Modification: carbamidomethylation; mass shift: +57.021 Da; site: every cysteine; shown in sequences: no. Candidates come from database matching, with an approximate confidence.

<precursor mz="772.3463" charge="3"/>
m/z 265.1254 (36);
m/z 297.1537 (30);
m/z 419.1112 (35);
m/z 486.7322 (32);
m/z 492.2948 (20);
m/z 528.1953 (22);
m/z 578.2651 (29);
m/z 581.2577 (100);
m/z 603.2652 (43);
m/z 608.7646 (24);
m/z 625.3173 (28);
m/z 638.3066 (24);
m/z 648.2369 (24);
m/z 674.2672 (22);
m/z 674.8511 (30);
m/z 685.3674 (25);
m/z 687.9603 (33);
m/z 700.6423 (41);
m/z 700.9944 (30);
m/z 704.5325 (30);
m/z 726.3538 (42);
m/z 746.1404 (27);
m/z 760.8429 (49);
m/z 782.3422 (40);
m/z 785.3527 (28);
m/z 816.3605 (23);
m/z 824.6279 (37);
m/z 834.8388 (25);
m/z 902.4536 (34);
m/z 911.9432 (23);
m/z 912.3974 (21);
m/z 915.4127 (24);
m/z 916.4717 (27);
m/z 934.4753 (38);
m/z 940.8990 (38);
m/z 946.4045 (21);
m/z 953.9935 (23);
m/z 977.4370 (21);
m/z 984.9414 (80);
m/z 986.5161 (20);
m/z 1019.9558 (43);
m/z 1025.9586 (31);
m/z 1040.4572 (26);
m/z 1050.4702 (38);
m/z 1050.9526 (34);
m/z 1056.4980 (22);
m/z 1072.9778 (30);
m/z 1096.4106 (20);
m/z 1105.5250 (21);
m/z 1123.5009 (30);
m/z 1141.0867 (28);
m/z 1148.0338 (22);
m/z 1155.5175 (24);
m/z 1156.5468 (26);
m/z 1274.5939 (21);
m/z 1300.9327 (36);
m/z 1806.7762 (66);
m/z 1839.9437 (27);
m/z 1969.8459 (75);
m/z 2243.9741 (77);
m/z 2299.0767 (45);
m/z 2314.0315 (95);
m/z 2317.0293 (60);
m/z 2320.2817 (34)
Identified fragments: b(9) 2+ (581.2577); y(12) 2+ (785.3527); y(7) (912.3974); y(15) 2+ (984.9414); y(16)-NH3 2+ (1040.4572); b(10) (1274.5939); y(17) (2243.9741)
What it could be:
- AFQYVHDHYLEDADWFMK | 90%
Mods: none; Formula: C109H143N25O30S; Error: +0.7 ppm; Share of listed intensity explained: 16%; Bond coverage: 6 of 17; Species: Mus musculus; Precursor neutral mass: 2314.017 Da

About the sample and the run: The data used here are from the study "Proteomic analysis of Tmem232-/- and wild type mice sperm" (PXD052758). Origin (species): Mus musculus. The sample: material: sperm from caudal epididymis; time: 8 weeks old; multiplexed genotypes: Tmem232 knockout and wild type. Cleavage enzyme: trypsin. The mass spectrometer used for acquisition was timsTOF Pro. Fragment peaks have been charge-reduced to 1+ wherever their charge could be determined.